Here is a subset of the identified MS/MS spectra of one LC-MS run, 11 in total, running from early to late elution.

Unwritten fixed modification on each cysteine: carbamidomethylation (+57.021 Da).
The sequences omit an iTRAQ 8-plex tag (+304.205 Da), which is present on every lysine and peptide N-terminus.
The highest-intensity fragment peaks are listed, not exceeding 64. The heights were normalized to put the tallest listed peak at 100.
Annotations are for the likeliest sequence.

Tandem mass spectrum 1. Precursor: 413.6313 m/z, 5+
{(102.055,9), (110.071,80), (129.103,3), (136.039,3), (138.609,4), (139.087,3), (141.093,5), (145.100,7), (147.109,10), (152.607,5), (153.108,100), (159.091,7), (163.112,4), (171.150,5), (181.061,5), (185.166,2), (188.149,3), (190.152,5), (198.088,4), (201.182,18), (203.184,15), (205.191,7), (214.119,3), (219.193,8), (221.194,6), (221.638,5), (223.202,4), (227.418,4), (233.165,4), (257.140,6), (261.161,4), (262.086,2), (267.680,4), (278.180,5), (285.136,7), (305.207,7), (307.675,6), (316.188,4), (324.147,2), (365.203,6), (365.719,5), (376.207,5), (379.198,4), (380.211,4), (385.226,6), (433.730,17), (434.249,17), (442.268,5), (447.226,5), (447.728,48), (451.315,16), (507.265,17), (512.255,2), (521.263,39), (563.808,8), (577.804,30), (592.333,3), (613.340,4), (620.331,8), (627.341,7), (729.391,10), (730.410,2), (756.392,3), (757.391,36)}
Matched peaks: {"y(1)": 451.32, "b(1)": 434.25, "b(2)": 620.33, "b(3)": 757.39, "b(3)++": 379.20, "b(4)++": 447.73, "b(5)++": 521.26, "b(6)++": 577.80, "b(7)++": 627.34, "b(5)-H2O++": 512.26, "a(2)": 592.33, "a(3)": 729.39, "internal-VN": 214.12, "internal-FL-CO": 233.17, "internal-HF-CO": 257.14, "internal-FL": 261.16, "internal-NM[+15.9949]": 262.09, "internal-HF": 285.14, "E immonium": 102.06, "H immonium": 110.07, "W immonium": 159.09}
Suggested sequence: EWHHFLVVNM[+15.9949]K (0.99)

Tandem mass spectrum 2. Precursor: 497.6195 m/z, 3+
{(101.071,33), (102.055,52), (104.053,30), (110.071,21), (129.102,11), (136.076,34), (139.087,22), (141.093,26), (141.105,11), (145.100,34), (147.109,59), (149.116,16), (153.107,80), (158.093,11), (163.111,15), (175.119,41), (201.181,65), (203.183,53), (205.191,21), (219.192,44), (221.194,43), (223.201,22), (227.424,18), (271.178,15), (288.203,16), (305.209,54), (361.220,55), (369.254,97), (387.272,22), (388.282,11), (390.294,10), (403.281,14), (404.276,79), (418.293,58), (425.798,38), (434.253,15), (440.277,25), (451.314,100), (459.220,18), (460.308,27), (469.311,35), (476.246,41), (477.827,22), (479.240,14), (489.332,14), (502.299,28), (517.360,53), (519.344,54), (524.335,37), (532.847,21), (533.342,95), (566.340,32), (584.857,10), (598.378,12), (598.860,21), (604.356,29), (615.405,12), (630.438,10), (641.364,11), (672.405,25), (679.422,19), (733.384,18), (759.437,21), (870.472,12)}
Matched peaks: {"y(1)": 175.12, "y(2)": 288.20, "y(3)": 387.27, "y(4)": 502.30, "y(6)": 672.41, "y(7)": 759.44, "b(1)": 418.29, "b(2)": 489.33, "b(3)": 604.36, "y(1)-NH3": 158.09, "y(2)-NH3": 271.18, "y(8)-NH3": 870.47, "Q immonium": 101.07}
Suggested sequence: LADQSGLDVIR (0.90)

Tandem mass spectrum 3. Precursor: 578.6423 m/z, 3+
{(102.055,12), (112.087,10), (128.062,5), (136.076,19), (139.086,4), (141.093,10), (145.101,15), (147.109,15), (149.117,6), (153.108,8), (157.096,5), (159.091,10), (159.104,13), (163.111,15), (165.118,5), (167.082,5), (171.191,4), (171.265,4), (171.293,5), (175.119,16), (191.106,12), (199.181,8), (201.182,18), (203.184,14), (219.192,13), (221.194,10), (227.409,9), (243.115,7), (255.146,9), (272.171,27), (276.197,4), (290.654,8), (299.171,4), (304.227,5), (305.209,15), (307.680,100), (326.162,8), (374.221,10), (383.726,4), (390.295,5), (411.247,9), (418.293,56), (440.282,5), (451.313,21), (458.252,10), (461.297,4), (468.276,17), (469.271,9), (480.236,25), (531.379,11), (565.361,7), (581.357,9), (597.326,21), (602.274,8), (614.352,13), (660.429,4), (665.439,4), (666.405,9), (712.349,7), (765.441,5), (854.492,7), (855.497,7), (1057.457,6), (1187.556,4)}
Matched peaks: {"y(1)": 175.12, "y(2)": 272.17, "y(4)": 614.35, "y(4)++": 307.68, "y(7)++": 480.24, "y(9)++": 602.27, "b(1)": 418.29, "b(2)": 531.38, "b(3)": 660.43, "y(2)-NH3": 255.15, "y(3)-NH3": 411.25, "y(4)-NH3": 597.33, "y(4)-NH3++": 299.17, "y(5)-NH3": 712.35, "y(8)-NH3": 1057.46, "E immonium": 102.06, "R-NH3 immonium": 112.09, "W immonium": 159.09}
Suggested sequence: LIEDTEDWRPR (0.99)

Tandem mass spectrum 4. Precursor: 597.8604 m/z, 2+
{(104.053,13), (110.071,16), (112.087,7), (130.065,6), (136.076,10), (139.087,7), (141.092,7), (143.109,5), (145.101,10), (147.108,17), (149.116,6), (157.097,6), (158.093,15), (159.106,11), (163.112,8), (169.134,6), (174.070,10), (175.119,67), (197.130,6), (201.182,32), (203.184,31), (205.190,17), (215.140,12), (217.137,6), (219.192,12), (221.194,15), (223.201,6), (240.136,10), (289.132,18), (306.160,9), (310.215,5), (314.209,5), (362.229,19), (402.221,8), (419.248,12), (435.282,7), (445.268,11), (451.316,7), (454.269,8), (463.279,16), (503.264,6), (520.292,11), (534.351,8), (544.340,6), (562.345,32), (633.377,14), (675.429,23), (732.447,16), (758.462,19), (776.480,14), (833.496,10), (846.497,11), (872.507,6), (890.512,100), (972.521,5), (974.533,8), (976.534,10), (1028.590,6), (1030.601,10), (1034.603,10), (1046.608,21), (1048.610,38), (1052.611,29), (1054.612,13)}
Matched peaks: {"y(1)": 175.12, "y(2)": 306.16, "y(3)": 419.25, "y(4)": 520.29, "y(5)": 633.38, "y(6)": 732.45, "y(7)": 833.50, "b(1)": 362.23, "b(2)": 463.28, "b(3)": 562.35, "b(4)": 675.43, "b(5)": 776.48, "y(1)-NH3": 158.09, "y(2)-NH3": 289.13, "y(3)-NH3": 402.22, "y(4)-NH3": 503.26, "b(2)-H2O": 445.27, "b(3)-H2O": 544.34, "b(5)-H2O": 758.46, "a(2)": 435.28, "a(3)": 534.35, "internal-TVL": 314.21, "M immonium": 104.05, "R-NH3 immonium": 112.09}
Suggested sequence: GTVLTLMR (0.99)

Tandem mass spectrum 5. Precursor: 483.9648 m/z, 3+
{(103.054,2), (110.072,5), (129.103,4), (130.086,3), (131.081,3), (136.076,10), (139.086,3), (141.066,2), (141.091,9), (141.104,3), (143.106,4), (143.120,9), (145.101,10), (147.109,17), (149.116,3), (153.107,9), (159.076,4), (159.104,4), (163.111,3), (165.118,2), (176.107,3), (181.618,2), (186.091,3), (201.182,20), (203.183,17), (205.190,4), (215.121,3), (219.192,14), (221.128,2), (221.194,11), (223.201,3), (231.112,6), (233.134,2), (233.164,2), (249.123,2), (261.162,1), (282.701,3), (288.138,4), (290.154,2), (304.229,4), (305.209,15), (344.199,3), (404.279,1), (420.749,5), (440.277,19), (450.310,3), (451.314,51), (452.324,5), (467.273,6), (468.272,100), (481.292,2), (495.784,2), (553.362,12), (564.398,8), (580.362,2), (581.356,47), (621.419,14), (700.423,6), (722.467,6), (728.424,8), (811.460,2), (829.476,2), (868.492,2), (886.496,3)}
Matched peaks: {"y(1)": 451.31, "y(2)": 564.40, "y(2)++": 282.70, "y(3)": 621.42, "y(4)": 722.47, "b(1)": 468.27, "b(2)": 581.36, "b(3)": 728.42, "b(4)": 829.48, "b(5)": 886.50, "b(4)-H2O": 811.46, "a(1)": 440.28, "a(2)": 553.36, "a(3)": 700.42, "internal-TG-CO": 131.08, "internal-TG-H2O": 141.07, "internal-TG": 159.08, "internal-FT-CO": 221.13, "internal-FT-H2O": 231.11, "internal-FT": 249.12, "Y immonium": 136.08, "cleaved tag": 305.21}
Suggested sequence: YLFTGLK (0.99)

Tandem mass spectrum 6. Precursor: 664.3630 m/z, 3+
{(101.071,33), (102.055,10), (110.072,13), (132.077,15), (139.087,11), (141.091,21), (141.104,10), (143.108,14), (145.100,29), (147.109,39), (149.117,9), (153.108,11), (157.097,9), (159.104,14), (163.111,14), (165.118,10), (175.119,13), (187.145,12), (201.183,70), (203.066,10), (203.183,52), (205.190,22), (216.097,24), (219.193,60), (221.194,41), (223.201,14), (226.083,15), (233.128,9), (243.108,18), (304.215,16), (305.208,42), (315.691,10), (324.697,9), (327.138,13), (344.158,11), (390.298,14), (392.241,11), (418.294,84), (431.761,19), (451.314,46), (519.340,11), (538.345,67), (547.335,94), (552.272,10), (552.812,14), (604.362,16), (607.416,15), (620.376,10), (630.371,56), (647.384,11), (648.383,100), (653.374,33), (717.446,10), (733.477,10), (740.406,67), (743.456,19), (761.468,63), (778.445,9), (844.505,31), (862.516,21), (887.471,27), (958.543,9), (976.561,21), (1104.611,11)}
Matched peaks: {"y(1)": 451.31, "y(2)": 538.35, "y(3)": 653.37, "y(4)": 740.41, "y(5)": 887.47, "b(1)": 418.29, "b(2)": 547.34, "b(3)": 648.38, "b(4)": 761.47, "b(5)": 862.52, "b(6)": 976.56, "b(7)": 1104.61, "b(3)-H2O": 630.37, "b(4)-H2O": 743.46, "b(5)-H2O": 844.51, "b(6)-H2O": 958.54, "a(1)": 390.30, "a(2)": 519.34, "a(4)": 733.48, "internal-SD": 203.07, "internal-TN": 216.10, "internal-NQ": 243.11, "Q immonium": 101.07, "E immonium": 102.06, "cleaved tag": 305.21}
Suggested sequence: LETLTNQFSDSK (0.99)

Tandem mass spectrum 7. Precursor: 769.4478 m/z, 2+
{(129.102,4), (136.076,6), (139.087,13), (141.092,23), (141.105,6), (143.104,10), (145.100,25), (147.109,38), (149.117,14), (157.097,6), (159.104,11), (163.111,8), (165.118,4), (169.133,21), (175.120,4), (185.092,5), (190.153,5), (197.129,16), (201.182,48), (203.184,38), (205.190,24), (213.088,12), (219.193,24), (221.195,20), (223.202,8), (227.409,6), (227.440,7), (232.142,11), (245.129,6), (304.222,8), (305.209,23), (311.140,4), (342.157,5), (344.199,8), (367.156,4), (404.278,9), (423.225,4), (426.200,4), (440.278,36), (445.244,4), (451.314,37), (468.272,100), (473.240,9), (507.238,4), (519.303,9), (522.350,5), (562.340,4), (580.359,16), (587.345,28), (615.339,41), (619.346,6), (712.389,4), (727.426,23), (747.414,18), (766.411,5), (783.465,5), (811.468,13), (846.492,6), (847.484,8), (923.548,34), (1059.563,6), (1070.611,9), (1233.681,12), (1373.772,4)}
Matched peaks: {"y(1)": 451.31, "y(2)": 580.36, "y(3)": 727.43, "y(5)": 923.55, "y(6)": 1070.61, "b(1)": 468.27, "b(2)": 615.34, "b(3)": 712.39, "b(4)": 811.47, "y(2)-H2O": 562.34, "a(1)": 440.28, "a(2)": 587.35, "a(4)": 783.47, "internal-PVFE": 473.24, "Y immonium": 136.08, "cleaved tag": 305.21}
Suggested sequence: YFPVFEK (0.99)

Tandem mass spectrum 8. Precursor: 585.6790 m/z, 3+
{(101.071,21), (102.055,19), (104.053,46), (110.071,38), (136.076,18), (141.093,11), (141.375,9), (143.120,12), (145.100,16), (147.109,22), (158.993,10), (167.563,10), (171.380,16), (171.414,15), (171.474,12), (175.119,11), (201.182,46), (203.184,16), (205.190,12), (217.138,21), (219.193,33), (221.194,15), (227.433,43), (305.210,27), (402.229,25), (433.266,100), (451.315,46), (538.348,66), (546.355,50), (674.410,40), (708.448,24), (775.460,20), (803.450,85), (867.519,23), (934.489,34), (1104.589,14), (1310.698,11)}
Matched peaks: {"y(1)": 451.32, "y(2)": 538.35, "y(4)": 708.45, "b(1)": 433.27, "b(2)": 546.36, "b(3)": 674.41, "b(4)": 803.45, "b(5)": 934.49, "b(7)": 1104.59, "a(4)": 775.46, "Q immonium": 101.07, "E immonium": 102.06, "M immonium": 104.05, "cleaved tag": 305.21}
Suggested sequence: QLQEMLGLSK (0.99)

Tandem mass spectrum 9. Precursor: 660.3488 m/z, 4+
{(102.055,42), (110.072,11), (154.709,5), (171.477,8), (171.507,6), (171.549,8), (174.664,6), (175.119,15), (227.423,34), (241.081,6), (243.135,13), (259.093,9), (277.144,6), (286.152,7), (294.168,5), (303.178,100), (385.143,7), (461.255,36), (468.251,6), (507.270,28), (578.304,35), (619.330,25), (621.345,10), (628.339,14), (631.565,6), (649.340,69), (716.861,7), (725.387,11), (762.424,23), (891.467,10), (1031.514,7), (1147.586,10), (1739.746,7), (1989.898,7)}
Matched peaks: {"y(1)": 175.12, "y(2)": 303.18, "y(5)": 628.34, "y(7)++": 461.26, "b(2)": 507.27, "b(3)": 578.30, "b(4)": 649.34, "b(5)": 762.42, "b(6)": 891.47, "y(2)-NH3": 286.15, "a(4)": 621.35, "internal-EE-H2O": 241.08, "internal-LE": 243.14, "internal-EE": 259.09, "internal-HR": 294.17, "E immonium": 102.06, "H immonium": 110.07}
Suggested sequence: SDAALEEAVAEVLDHRPIDQR (0.90)

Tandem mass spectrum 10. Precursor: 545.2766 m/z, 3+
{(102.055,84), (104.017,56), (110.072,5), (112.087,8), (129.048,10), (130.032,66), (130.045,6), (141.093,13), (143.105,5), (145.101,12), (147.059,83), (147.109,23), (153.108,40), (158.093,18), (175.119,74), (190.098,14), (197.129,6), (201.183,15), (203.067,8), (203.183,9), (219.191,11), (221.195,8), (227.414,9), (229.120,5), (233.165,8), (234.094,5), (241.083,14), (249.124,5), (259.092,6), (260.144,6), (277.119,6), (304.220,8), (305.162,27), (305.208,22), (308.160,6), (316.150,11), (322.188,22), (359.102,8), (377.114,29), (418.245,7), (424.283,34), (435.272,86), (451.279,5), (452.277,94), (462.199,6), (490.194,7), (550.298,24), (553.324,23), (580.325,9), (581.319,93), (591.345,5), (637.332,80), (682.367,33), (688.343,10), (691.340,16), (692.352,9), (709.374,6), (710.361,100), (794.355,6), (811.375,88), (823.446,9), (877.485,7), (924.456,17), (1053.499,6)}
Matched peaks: {"y(1)": 175.12, "y(2)": 322.19, "y(3)": 435.27, "y(4)": 550.30, "y(6)": 811.38, "y(7)": 924.46, "y(8)": 1053.50, "b(1)": 452.28, "b(2)": 581.32, "b(3)": 710.36, "b(4)": 823.45, "y(1)-NH3": 158.09, "y(2)-NH3": 305.16, "y(3)-NH3": 418.25, "y(6)-NH3": 794.36, "b(3)-H2O": 692.35, "a(1)": 424.28, "a(2)": 553.32, "a(3)": 682.37, "internal-DL": 229.12, "internal-EE-H2O": 241.08, "internal-EE": 259.09, "internal-LNM[+15.9949]D": 490.19, "E immonium": 102.06, "R-NH3 immonium": 112.09}
Suggested sequence: FEELNM[+15.9949]DLFR (0.99)

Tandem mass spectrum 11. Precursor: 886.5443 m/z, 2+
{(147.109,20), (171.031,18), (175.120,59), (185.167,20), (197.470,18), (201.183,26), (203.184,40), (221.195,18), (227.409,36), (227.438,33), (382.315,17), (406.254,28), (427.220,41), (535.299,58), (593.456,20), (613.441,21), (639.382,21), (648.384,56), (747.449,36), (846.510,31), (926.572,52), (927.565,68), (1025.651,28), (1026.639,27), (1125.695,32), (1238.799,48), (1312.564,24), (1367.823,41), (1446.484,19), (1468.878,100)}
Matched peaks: {"y(1)": 175.12, "y(5)": 613.44, "y(8)": 926.57, "y(9)": 1025.65, "b(1)": 406.25, "b(2)": 535.30, "b(3)": 648.38, "b(4)": 747.45, "b(5)": 846.51, "internal-PSEL": 427.22}
Suggested sequence: TELVVPSELVLLR (0.99)

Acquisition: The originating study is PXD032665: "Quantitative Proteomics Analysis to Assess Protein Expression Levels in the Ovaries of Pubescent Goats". Derived from Capra hircus. The sample: strain: Anhui white goat; material: ovary; itraq mix: prepubertal and pubertal ovaries. Enzyme: trypsin. These spectra were measured on Q Exactive HF.